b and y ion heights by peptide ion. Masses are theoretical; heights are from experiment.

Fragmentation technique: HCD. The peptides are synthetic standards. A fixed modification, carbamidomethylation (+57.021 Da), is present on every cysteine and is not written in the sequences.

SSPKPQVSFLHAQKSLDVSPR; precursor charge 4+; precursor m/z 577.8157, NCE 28
175.071 | 27 (b2); 175.119 | 2 (y1); 272.172 | 4 (y2); 343.695 | 1 (y6++); 359.204 | 12 (y3)
362.703 | 1 (b7++); 387.211 | 1 (y7++); 400.219 | 1 (b4); 406.219 | 2 (b8++); 413.226 | 15 (y11+++)
450.921 | 5 (y12+++); 451.259 | 7 (y8++); 458.272 | 22 (y4); 479.753 | 1 (b9++); 499.944 | 2 (y13+++)
515.288 | 3 (y9++); 528.955 | 6 (y14+++); 536.295 | 2 (b10++); 541.626 | 2 (b15+++); 550.807 | 20 (y10++)
561.977 | 2 (y15+++); 573.299 | 67 (y5); 579.321 | 2 (b16+++); 604.664 | 1 (y16+++); 604.825 | 4 (b11++)
617.664 | 6 (b17+++); 619.336 | 39 (y11++); 625.330 | 8 (b6); 637.015 | 100 (y17+++); 640.343 | 1 (b12++)
650.686 | 2 (b18+++); 675.878 | 9 (y12++); 679.697 | 9 (b19+++); 679.713 | 9 (y18+++); 686.383 | 7 (y6)
704.373 | 3 (b13++); 712.064 | 60 (y19+++); 724.399 | 3 (b7); 741.074 | 6 (y20+++); 749.412 | 9 (y13++)
768.420 | 5 (b14++); 773.415 | 10 (y7); 792.928 | 15 (y14++); 811.431 | 3 (b8); 811.936 | 2 (b15++)
842.462 | 9 (y15++); 901.510 | 3 (y8); 906.492 | 3 (y16++); 955.018 | 33 (y17++); 958.499 | 4 (b9)
1029.569 | 3 (y9); 1071.583 | 2 (b10); 1100.606 | 3 (y10)

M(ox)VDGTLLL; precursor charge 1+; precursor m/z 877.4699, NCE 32
247.111 | 100 (b2); 362.138 | 74 (b3); 520.207 | 52 (b5); 633.291 | 45 (b6)

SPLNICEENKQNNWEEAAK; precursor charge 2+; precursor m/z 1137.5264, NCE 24
218.150 | 16 (y2); 289.187 | 50 (y3); 298.176 | 17 (b3); 412.219 | 21 (b4); 418.230 | 46 (y4)
525.303 | 67 (b5); 547.272 | 32 (y5); 733.352 | 17 (y6); 814.376 | 28 (b7); 847.394 | 37 (y7)
928.915 | 19 (b15++); 931.921 | 30 (y15++); 943.419 | 26 (b8); 961.437 | 48 (y8); 988.942 | 96 (y16++)
993.437 | 25 (b16++); 1028.955 | 67 (b17++); 1045.484 | 62 (y17++); 1057.462 | 13 (b9); 1064.474 | 100 (b18++)
1089.496 | 65 (y9); 1094.010 | 34 (y18++); 1185.557 | 27 (b10); 1217.591 | 23 (y10); 1313.615 | 17 (b11)
1331.634 | 19 (y11); 1427.658 | 26 (b12); 1460.676 | 14 (y12); 1541.701 | 19 (b13); 1589.719 | 28 (y13)
1749.750 | 48 (y14); 1856.823 | 25 (b15); 1985.866 | 31 (b16)

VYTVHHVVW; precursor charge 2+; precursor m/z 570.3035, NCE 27
205.097 | 98 (y1); 263.139 | 40 (b2); 304.166 | 50 (y2); 364.187 | 16 (b3); 369.190 | 12 (b6++)
418.724 | 71 (b7++); 439.238 | 19 (y7++); 468.259 | 75 (b8++); 520.769 | 29 (y8++); 540.293 | 14 (y4)
600.314 | 12 (b5); 677.352 | 29 (y5); 737.373 | 62 (b6); 776.420 | 19 (y6); 836.441 | 92 (b7)
877.468 | 100 (y7); 935.510 | 66 (b8); 1040.531 | 21 (y8)

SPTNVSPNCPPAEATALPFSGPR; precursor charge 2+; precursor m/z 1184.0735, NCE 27
185.092 | 3 (b2); 272.172 | 4 (y2); 286.140 | 3 (b3); 329.193 | 8 (y3); 400.183 | 18 (b4)
416.225 | 5 (y4); 499.251 | 47 (b5); 563.294 | 2 (y5); 586.283 | 48 (b6); 660.346 | 100 (y6)
705.872 | 16 (y14++); 773.430 | 17 (y7); 785.888 | 4 (y15++); 797.379 | 7 (b8); 844.468 | 9 (y8)
891.436 | 41 (y17++); 934.952 | 28 (y18++); 945.515 | 12 (y9); 957.409 | 30 (b9); 984.486 | 3 (y19++)
1016.552 | 15 (y10); 1041.507 | 2 (y20++); 1054.462 | 3 (b10); 1092.031 | 3 (y21++); 1140.557 | 3 (y22++)
1145.595 | 9 (y11); 1216.632 | 2 (y12); 1222.552 | 3 (b12); 1313.685 | 14 (y13); 1351.595 | 4 (b13)
1410.738 | 83 (y14); 1422.632 | 3 (b14); 1523.679 | 3 (b15); 1570.768 | 11 (y15); 1594.717 | 4 (b16)
1684.811 | 4 (y16); 1707.801 | 15 (b17); 1781.864 | 58 (y17); 1868.896 | 27 (y18); 1967.964 | 3 (y19)